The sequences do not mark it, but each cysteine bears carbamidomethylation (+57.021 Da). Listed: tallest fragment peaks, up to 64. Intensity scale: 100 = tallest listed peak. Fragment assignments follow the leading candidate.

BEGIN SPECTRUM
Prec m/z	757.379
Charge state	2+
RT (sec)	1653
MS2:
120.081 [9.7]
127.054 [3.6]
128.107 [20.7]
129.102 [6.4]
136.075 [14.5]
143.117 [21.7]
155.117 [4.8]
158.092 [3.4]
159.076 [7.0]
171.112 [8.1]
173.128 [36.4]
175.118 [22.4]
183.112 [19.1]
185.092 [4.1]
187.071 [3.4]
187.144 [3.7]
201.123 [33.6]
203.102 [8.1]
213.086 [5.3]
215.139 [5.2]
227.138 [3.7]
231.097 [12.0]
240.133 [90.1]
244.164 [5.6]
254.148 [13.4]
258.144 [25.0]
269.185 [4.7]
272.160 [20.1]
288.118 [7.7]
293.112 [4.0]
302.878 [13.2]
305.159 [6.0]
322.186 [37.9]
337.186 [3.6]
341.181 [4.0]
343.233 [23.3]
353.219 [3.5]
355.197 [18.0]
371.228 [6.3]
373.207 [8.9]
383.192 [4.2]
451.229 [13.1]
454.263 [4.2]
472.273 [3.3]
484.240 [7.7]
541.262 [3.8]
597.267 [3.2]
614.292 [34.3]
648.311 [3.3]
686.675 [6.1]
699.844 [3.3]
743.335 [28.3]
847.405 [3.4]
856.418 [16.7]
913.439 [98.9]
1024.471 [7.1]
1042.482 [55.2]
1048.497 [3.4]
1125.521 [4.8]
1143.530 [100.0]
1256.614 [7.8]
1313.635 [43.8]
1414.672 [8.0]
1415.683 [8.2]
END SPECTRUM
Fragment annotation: [(175.12, "y1 +R"), (322.19, "y2 +F"), (451.23, "y3 +E"), (614.29, "y4 +Y"), (743.34, "y5 +E"), (856.42, "y6 +L"), (913.44, "y7 +G"), (1042.48, "y8 +E"), (1143.53, "y9 +T"), (1256.61, "y10 +L"), (1313.64, "y11 +G"), (1414.67, "y12 +T"), (201.12, "b2 +VT"), (258.14, "b3 +G"), (371.23, "b4 +L"), (472.27, "b5 +T"), (158.09, "y1-17"), (305.16, "y2-17"), (597.27, "y4-17"), (1024.47, "y8-18"), (1125.52, "y9-18"), (648.31, "y11-18(2+)"), (183.11, "b2-18"), (240.13, "b3-18"), (353.22, "b4-18"), (454.26, "b5-18"), (173.13, "a2"), (343.23, "a4"), (143.12, "internal-GL-28"), (159.08, "internal-TG"), (171.11, "internal-GL"), (187.07, "internal-EG"), (187.14, "internal-LT-28"), (203.10, "internal-TE-28"), (213.09, "internal-TE-18"), (215.14, "internal-LT"), (231.10, "internal-TE"), (254.15, "internal-TGL-18"), (272.16, "internal-TGL"), (288.12, "internal-TEG"), (293.11, "internal-EY"), (373.21, "internal-TGLT"), (120.08, "imm F"), (136.08, "imm Y"), (1415.68, "y12 isotope")]
Interpretation: VTGLTEGLEYEFR 0.99
Modified residues: none | Chemical formula: C68H104N16O23 | Calculated monoisotopic mass: 1512.7460 Da | Explained intensity: 88% | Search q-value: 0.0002 | Protein: Titin (Ttn, A2ASS6) | Protein's organism: Mus musculus

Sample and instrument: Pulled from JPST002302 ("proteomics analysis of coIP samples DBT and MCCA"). Material from Mus musculus was analysed. For digestion, trypsin was used. Acquired on Q Exactive with HCD.